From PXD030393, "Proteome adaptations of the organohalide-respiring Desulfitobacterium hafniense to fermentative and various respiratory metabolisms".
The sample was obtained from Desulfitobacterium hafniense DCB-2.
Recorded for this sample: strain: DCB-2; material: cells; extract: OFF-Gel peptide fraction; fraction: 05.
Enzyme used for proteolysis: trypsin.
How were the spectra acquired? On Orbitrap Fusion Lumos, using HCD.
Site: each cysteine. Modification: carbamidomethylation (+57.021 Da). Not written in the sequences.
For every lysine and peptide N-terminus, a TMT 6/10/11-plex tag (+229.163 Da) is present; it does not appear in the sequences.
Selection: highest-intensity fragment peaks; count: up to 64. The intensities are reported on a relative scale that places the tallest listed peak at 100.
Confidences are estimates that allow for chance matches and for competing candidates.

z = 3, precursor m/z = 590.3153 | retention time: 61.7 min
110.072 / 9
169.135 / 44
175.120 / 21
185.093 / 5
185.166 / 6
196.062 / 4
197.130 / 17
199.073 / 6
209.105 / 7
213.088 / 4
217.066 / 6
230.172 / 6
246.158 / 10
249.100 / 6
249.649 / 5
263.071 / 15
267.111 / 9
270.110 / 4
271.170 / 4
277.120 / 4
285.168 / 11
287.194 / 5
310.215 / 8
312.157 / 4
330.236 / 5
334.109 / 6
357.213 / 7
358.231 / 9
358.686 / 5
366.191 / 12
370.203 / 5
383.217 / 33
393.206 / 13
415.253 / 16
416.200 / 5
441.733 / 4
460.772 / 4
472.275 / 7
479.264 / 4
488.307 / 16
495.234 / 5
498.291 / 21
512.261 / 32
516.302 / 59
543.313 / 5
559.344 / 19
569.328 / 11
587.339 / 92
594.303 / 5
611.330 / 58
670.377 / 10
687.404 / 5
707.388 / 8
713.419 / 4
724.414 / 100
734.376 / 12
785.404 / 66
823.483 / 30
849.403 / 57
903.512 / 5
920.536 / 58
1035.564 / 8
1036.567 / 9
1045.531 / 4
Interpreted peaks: 175.120 is y1; 246.158 is y2; 383.217 is y3; 512.261 is y4; 611.330 is y5; 724.414 is y6; 823.483 is y7; 920.536 is y8; 460.772 is y8++; 1035.564 is y9; 287.194 is b1; 358.231 is b2; 415.253 is b3; 516.302 is b4; 587.339 is b5; 734.376 is b6; 849.403 is b7; 1045.531 is b9; 366.191 is y3-NH3; 495.234 is y4-NH3; 594.303 is y5-NH3; 707.388 is y6-NH3; 903.512 is y8-NH3; 498.291 is b4-H2O; 569.328 is b5-H2O; 670.377 is b6-CH4SO; 785.404 is b7-CH4SO; 330.236 is a2; 488.307 is a4; 559.344 is a5; 169.135 is int PV-CO; 185.093 is int DP-CO; 197.130 is int PV; 209.105 is int HA; 213.088 is int DP; 249.100 is int EH-H2O; 263.071 is int M(ox)D; 267.111 is int EH; 310.215 is int PVL; 312.157 is int DPV; 334.109 is int AM(ox)D; 479.264 is int LVEH; 110.072 is immonium H; 230.172 is cleaved tag; 1036.567 is y9 isotope
Possible peptides:
1. GAGTAM(ox)DPVLVEHAR, probability 99%
Modified residues: oxidation on M6; Error: +5.7 ppm; Share of listed intensity explained: 90%; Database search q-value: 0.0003; Source protein: Metal dependent phosphohydrolase (Dhaf_4392, B8FVJ5); Location: 389-403; Taxon: Desulfitobacterium hafniense; Residues whose order the peaks leave open: none